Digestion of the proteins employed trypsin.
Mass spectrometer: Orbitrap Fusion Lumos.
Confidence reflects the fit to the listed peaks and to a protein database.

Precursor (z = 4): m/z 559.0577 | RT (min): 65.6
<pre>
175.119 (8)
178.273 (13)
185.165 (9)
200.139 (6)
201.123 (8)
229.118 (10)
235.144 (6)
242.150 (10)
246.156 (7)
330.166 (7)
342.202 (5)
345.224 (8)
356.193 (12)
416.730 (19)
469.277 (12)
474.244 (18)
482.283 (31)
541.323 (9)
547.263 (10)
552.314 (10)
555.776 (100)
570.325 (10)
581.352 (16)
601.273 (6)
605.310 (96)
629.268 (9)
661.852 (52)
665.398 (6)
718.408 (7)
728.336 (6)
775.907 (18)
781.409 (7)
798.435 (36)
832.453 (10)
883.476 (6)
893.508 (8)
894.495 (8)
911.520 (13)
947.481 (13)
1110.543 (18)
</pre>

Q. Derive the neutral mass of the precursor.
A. The expression (m/z − 1.00728) × 4 evaluates to 2232.202 Da.

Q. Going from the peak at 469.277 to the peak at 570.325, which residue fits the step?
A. Spacing 101.048 -> threonine (T), residue mass 101.048.

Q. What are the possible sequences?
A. {"LQNLTIDILVYDNHVHVAR": "firm"}

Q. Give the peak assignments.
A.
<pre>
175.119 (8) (y1)
178.273 (13) (n/a)
185.165 (9) (n/a)
200.139 (6) (n/a)
201.123 (8) (int. ID-28)
229.118 (10) (int. ID)
235.144 (6) (n/a)
242.150 (10) (b2)
246.156 (7) (y2)
330.166 (7) (int. TID)
342.202 (5) (int. IDI)
345.224 (8) (y3)
356.193 (12) (b3)
416.730 (19) (y7^2)
469.277 (12) (b4)
474.244 (18) (y8^2)
482.283 (31) (y4)
541.323 (9) (n/a)
547.263 (10) (y9-17^2)
552.314 (10) (b5-18)
555.776 (100) (y9^2)
570.325 (10) (b5)
581.352 (16) (y5)
601.273 (6) (n/a)
605.310 (96) (y10^2)
629.268 (9) (n/a)
661.852 (52) (y11^2)
665.398 (6) (b6-18)
718.408 (7) (y6)
728.336 (6) (n/a)
775.907 (18) (y13^2)
781.409 (7) (b7-17)
798.435 (36) (b7)
832.453 (10) (y7)
883.476 (6) (n/a)
893.508 (8) (b8-18)
894.495 (8) (b8-17)
911.520 (13) (b8)
947.481 (13) (y8)
1110.543 (18) (y9)
</pre>

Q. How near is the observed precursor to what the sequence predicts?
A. The error is +0.1 ppm relative to the theoretical m/z of 559.0577.

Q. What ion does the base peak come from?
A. The peak at m/z 555.776 is the ion y9^2, which here means the last 9 residues (YDNHVHVAR), charge 2+.

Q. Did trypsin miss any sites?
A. No site was missed.